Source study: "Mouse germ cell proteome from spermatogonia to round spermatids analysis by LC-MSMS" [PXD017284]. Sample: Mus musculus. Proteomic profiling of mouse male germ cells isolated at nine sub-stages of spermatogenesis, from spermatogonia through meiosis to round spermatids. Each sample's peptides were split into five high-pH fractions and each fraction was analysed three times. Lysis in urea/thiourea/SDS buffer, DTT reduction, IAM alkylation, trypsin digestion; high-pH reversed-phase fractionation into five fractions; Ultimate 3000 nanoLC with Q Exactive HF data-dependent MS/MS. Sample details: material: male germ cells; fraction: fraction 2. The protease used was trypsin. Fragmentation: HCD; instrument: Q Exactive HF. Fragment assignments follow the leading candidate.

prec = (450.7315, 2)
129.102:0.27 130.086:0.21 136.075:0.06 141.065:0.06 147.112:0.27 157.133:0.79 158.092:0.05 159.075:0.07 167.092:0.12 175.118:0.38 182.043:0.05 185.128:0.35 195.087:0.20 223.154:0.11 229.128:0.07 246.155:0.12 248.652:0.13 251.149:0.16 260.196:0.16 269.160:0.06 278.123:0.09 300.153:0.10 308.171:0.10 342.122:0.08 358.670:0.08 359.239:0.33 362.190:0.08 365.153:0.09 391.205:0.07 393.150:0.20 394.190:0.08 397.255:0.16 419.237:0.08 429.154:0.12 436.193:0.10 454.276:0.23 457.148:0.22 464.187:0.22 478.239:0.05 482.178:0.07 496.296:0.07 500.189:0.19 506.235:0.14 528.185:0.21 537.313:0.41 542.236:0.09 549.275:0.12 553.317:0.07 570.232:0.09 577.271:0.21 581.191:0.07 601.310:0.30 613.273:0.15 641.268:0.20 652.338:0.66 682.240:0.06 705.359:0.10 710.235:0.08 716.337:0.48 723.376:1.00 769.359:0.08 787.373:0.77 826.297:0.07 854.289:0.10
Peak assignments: 147.11 y1 +K | 260.20 y2 +L | 397.26 y3 +H | 454.28 y4 +G | 601.31 y5 +M(+15.99) | 716.34 y6 +D | 358.67 y6²⁺ | 787.37 y7 +A | 394.19 y7²⁺ | 185.13 b2 +IA | 300.15 b3 +D | 641.27 b6 +M(+15.99)GH | 129.10 y1-H2O | 130.09 y1-NH3 | 537.31 y5-CH4SO | 652.34 y6-CH4SO | 723.38 y7-CH4SO | 769.36 y7-H2O | 362.19 y7-CH4SO²⁺ | 577.27 b6-CH4SO | 157.13 a2 | 613.27 a6 | 308.17 internal GHL | 342.12 internal M(+15.99)GH | 457.15 internal DM(+15.99)GH
Assignment: IADM(+15.99)GHLK
Match confidence: 99%
Could also be: none
Mods: oxidation on M4
Molecular formula: C38H65N11O12S
Mass error: -5.6 ppm
Share of listed intensity explained: 62%
Cleavages seen: 7 of 7
Precursor neutral mass: 899.448 Da
Order taken from the database: none